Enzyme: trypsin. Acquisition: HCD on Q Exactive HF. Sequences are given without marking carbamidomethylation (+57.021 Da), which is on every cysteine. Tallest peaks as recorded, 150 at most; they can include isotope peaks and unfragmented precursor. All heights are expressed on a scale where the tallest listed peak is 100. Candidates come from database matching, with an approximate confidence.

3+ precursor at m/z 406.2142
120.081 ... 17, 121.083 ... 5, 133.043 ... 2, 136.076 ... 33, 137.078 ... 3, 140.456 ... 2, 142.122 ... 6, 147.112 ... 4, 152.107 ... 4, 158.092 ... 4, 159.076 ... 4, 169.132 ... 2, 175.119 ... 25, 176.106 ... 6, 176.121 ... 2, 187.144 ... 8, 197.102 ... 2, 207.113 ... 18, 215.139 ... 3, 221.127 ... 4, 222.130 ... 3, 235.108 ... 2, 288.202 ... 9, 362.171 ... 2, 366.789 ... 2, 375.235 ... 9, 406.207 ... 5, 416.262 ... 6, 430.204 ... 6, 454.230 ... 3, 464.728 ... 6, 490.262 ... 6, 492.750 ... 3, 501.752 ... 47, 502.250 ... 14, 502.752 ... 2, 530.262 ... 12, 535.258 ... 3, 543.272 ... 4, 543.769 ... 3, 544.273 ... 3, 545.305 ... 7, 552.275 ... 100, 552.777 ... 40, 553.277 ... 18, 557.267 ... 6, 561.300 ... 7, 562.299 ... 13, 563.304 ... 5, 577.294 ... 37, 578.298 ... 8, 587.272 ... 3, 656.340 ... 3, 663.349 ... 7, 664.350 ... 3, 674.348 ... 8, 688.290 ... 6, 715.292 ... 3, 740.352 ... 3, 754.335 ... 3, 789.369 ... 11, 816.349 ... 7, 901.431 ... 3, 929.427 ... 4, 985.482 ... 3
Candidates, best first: {"LTGRDEEQIR": "99%"}
Elemental formula: C49H85N17O19; Monoisotopic mass: 1215.6208 Da; Precursor error: +0.0 ppm; Bond coverage: 8 of 9; Observed mass: 1215.621 Da; Order not fixed by the main ion series: G3-R4
Fragment annotation: y1-NH3 158.09, internal TG 159.08, y1 175.12, y1 M+1 176.12, a2 187.14, b2 215.14, y2 288.20, y3 416.26, internal TGRD 430.20, y7-NH3^2+ 464.73, y8-H2O^2+ 492.75, y8^2+ 501.75, y8^2+ M+1 502.25, y8^2+ M+2 502.75, y9-H2O^2+ 543.27, y9-H2O^2+ M+1 543.77, y9-H2O^2+ M+2 544.27, y4 545.31, y9^2+ 552.28, y9^2+ M+1 552.78, y9^2+ M+2 553.28, y5-H2O 656.34, y5 674.35, y6 789.37, a8 901.43, b8 929.43